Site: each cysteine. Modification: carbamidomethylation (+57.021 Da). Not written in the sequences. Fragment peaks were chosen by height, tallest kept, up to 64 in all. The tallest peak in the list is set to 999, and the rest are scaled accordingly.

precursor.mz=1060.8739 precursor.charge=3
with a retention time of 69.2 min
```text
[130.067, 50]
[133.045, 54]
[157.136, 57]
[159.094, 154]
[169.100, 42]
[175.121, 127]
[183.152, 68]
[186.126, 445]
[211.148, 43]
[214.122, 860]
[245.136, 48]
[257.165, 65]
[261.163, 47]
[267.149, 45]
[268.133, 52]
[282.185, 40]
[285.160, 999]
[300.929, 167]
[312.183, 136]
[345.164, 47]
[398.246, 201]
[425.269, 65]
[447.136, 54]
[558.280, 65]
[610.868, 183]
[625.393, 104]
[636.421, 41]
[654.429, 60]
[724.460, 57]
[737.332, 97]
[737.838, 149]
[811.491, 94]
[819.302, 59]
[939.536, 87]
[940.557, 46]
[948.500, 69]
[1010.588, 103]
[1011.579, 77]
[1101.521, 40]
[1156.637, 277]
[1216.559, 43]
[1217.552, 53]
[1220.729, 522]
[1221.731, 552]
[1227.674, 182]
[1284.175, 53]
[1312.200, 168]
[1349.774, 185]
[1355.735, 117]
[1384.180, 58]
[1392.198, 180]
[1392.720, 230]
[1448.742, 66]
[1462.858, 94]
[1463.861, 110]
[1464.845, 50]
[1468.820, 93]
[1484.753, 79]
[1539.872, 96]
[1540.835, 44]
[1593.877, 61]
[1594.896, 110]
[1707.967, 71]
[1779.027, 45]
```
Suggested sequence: unassigned

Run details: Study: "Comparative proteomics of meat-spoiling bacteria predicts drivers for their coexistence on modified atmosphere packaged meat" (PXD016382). Conditions of this sample: material: bacterial cells; medium: meat simulation medium; time: exponential growth phase. Enzyme used for proteolysis: trypsin. Fragmentation by HCD; spectra measured on Q Exactive HF-X.